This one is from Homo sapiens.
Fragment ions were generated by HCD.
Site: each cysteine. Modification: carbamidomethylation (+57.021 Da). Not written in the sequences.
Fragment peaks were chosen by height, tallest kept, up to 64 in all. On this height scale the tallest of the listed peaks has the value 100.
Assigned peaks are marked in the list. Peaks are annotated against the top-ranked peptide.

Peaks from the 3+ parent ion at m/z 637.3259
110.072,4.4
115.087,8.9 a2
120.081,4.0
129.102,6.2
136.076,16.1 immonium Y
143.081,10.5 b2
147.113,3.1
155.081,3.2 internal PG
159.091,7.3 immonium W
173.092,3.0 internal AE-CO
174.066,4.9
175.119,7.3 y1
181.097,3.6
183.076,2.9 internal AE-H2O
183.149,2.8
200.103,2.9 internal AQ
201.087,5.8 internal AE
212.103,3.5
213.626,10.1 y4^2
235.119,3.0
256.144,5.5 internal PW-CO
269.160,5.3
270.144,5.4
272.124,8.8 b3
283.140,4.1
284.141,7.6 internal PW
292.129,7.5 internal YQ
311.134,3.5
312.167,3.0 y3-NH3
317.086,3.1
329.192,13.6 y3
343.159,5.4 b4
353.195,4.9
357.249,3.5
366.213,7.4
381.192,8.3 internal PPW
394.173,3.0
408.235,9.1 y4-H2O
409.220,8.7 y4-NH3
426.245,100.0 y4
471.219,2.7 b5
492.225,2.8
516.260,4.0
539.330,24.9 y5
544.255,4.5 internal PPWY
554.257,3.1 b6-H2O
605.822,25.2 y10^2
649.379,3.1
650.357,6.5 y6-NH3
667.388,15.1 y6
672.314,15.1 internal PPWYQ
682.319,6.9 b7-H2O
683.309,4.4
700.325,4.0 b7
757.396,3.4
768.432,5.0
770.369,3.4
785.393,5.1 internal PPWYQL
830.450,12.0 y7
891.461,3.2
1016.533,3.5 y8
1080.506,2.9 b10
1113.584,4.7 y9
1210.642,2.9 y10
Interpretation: AAEAQTQPPWYQLPPGR (confident, 99%)
Mods: none; Elemental formula: C87H128N24O25; Monoisotopic mass: 1908.9482 Da; Mass error: +4.0 ppm; Explained intensity: 79%; Protein match: Leukocyte receptor cluster member 1 (LENG1, Q96BZ8); Precursor neutral mass: 1908.956 Da